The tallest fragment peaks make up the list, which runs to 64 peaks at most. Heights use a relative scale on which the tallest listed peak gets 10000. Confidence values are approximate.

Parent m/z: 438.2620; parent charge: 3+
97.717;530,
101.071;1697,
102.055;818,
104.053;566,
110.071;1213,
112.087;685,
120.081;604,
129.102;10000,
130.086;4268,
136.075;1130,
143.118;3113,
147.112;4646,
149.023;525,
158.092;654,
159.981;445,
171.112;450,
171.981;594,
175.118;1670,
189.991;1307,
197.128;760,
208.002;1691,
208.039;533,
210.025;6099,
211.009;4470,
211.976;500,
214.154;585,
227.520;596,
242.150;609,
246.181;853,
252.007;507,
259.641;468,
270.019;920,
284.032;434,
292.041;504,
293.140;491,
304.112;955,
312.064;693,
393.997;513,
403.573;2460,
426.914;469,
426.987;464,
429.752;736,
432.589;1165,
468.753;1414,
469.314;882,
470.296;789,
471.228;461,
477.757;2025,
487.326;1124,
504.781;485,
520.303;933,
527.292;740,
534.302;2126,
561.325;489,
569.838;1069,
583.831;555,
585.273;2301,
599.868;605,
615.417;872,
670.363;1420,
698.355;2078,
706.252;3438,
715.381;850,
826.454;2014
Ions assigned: y1 (147.112) | y2 (246.181) | y4 (487.326) | y5 (615.417) | y10++ (599.868) | b4 (471.228) | b5 (585.273) | b5++ (293.140) | b6 (698.355) | b7 (826.454) | b8++ (477.757) | b9++ (534.302) | b10++ (583.831) | y1-H2O (129.102) | y1-NH3 (130.086) | y4-H2O (469.314) | y4-NH3 (470.296) | b8-H2O++ (468.753) | a2 (158.092) | a6 (670.363) | prec-NH3+++ (432.589) | imm. Q (101.071) | imm. E (102.055) | imm. R-NH3 (112.087)
Call: NARENIKQIVK
Match confidence: 0.99
Modified residues: none
Theoretical neutral mass: 1311.7623 Da
Mass error: +1.4 ppm
Precursor neutral mass: 1311.764 Da

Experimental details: Species in the dataset: Homo sapiens and Mus musculus. Digestion was done with trypsin. Instrument | Q Exactive.